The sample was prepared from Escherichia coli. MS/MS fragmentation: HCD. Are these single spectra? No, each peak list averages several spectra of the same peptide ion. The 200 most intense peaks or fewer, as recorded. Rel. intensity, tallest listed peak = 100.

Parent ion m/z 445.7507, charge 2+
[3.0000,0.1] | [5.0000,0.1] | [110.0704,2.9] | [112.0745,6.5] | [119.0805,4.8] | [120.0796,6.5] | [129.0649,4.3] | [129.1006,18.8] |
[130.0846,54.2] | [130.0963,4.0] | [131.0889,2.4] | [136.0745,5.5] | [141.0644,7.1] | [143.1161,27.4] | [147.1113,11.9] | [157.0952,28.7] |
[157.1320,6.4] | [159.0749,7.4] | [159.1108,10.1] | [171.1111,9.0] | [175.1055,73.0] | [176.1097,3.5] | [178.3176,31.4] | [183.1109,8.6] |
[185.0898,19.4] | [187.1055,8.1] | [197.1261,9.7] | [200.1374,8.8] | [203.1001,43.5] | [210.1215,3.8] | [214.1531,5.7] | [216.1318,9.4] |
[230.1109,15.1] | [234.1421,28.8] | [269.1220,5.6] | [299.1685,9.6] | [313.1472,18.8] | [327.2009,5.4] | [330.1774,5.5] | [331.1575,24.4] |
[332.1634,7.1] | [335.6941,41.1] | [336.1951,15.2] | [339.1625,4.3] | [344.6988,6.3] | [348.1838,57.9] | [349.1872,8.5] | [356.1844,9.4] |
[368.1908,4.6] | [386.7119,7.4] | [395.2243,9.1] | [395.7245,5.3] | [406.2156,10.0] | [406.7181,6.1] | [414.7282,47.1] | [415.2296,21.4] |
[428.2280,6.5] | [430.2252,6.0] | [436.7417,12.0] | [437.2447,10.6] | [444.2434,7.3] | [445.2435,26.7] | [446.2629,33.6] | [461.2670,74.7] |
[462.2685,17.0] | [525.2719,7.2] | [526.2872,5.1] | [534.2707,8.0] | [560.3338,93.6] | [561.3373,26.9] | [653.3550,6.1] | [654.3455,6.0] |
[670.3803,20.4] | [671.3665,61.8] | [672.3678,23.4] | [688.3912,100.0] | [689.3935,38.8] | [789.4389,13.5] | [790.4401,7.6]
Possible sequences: {"TTQVINSK": "very strong"}
Molecular formula: C37H67N11O14 | Calculated mass: 889.4869 Da | Explained intensity: 70% | Protein's organism: Escherichia coli
Assignments:
m/z 147.1113: y1
m/z 234.1421: y2
m/z 348.1838: y3
m/z 461.2670: y4
m/z 560.3338: y5
m/z 688.3912: y6
m/z 344.6988: y6^2
m/z 789.4389: y7
m/z 395.2243: y7^2
m/z 203.1001: b2
m/z 331.1575: b3
m/z 430.2252: b4
m/z 129.1006: y1-18
m/z 130.0846: y1-17
m/z 216.1318: y2-18
m/z 330.1774: y3-18
m/z 670.3803: y6-18
m/z 671.3665: y6-17
m/z 335.6941: y6-18^2
m/z 386.7119: y7-17^2
m/z 185.0898: b2-18
m/z 313.1472: b3-18
m/z 175.1055: a2
m/z 436.7417: prec-18^2
m/z 230.1109: int TQ
m/z 327.2009: int VIN
m/z 131.0889: y1-17 iso1
m/z 176.1097: a2 iso1
m/z 332.1634: b3 iso1
m/z 336.1951: y6-18^2 iso1
m/z 349.1872: y3 iso1
m/z 395.7245: y7^2 iso1
m/z 437.2447: prec-18^2 iso1
m/z 462.2685: y4 iso1
m/z 561.3373: y5 iso1
m/z 672.3678: y6-17 iso1
m/z 689.3935: y6 iso1
m/z 790.4401: y7 iso1